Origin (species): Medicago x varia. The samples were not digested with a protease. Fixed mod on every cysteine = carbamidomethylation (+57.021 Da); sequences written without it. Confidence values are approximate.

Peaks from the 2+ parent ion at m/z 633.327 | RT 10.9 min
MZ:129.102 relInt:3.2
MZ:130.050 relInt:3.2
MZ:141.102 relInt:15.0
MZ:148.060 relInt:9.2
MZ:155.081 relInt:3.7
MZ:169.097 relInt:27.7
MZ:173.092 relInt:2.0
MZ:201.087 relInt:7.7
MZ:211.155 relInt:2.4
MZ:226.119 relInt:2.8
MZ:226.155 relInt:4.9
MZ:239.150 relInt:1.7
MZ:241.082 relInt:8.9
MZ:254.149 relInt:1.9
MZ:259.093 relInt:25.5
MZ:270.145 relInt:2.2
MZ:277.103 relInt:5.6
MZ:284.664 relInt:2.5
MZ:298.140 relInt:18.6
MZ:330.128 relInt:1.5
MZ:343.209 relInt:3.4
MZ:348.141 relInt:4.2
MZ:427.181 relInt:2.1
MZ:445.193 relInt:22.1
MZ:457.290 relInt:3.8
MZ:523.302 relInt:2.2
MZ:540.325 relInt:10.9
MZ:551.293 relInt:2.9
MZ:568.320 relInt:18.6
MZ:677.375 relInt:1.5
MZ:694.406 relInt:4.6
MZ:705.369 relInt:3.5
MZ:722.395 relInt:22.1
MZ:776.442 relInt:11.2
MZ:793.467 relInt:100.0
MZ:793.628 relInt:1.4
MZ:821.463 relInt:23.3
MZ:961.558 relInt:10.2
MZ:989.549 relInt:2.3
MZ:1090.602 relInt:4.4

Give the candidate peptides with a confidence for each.
  RVSPQPGVPAEE: 99%

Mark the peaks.
| m/z | ion |
|---|---|
| 130.050 | y1-H2O+ |
| 148.060 | y1+ |
| 239.150 | b2-NH3+ |
| 254.149 | internal-PGV |
| 259.093 | y2-H2O+ |
| 277.103 | y2+ |
| 298.140 | internal-PAE |
| 330.128 | y3-H2O+ |
| 343.209 | b3+ |
| 348.141 | y3+ |
| 427.181 | y4-H2O+ |
| 445.193 | y4+ |
| 540.325 | a5+ |
| 551.293 | b5-NH3+ |
| 568.320 | b5+ |
| 705.369 | b7-NH3+ |
| 722.395 | b7+ |
| 793.467 | a8+ |
| 821.463 | b8+ |
| 961.558 | a10+ |
| 989.549 | b10+ |